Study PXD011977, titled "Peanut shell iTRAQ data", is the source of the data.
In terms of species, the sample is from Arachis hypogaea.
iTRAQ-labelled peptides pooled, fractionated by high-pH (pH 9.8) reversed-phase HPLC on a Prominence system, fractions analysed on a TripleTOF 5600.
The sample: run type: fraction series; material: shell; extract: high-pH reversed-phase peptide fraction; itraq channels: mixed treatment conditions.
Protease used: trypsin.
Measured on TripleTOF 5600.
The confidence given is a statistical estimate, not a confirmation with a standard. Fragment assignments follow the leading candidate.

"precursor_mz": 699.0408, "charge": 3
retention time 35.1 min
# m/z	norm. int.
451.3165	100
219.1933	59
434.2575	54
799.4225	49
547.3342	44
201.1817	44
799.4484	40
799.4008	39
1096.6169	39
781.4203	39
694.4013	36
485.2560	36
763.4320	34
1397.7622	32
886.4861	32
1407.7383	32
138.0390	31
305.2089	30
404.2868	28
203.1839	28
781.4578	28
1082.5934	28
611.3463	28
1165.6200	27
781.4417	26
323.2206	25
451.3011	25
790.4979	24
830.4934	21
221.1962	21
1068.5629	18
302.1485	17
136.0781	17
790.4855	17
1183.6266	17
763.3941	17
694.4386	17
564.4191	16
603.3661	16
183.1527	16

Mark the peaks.
y1 (451.3165), y2 (611.3463), y4 (799.4225), b1 (434.2575), b2 (547.3342), b3 (694.4013), b4 (781.4417), b7 (1082.5934), b8 (1183.6266), b10 (1397.7622), y4-H2O (781.4203), b4-H2O (763.4320), b8-H2O (1165.6200), int. PFG (302.1485), whole tag (305.2089)

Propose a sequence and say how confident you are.
[iTRAQ8plex]-ELFSPFGTITSC[Carbamidomethyl]K[iTRAQ8plex] (0.99)

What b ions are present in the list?
b1, b2, b3, b4, b7, b8 and b10.

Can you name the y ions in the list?
y1, y2 and y4.

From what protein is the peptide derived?
Polyadenylate-binding protein (Ahy_B10g103251, A0A444X3D0), residues 331 to 343.